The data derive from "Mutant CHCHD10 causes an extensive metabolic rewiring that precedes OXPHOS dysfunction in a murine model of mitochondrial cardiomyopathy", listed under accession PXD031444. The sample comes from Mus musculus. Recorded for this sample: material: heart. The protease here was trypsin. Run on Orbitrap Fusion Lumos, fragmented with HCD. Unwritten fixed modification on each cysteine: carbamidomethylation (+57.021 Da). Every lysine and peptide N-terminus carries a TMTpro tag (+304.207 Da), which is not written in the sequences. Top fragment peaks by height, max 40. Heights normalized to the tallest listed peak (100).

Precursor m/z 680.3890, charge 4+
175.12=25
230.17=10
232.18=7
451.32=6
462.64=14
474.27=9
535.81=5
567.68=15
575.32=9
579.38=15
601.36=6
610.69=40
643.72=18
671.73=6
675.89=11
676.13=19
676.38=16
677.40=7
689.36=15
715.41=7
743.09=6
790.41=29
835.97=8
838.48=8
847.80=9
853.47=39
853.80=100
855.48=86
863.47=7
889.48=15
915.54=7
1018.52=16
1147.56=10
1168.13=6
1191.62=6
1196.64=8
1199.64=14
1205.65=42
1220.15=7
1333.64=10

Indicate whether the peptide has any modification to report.
None.

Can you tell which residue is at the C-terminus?
It is arginine (R).

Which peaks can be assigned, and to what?
610.69 b7^3, 790.41 y7, 175.12 y1, 676.13 parent-NH3^4, 643.72 b8^3, 1018.52 y9, 676.38 parent-NH3^4 iso1, 689.36 y6, 889.48 y8, 567.68 b6^3, 462.64 b4^3, 675.89 parent-H2O^4, 1333.64 y11, 1147.56 y10, 575.32 y5, 474.27 y4, 915.54 b7^2, 715.41 b10^3, 677.40 b9^3

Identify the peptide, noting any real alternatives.
KKSEWEEVTNTAVER (0.99)

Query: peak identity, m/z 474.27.
At m/z 474.27 the ion is y4, which denotes the last 4 residues (AVER), charge 1+.

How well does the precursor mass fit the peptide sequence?
The error is +3.6 ppm relative to the theoretical m/z of 680.3865.

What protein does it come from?
Titin (Ttn, A2ASS6), residues 17331 to 17345.

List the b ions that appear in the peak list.
b4, b6, b7, b8, b9 and b10.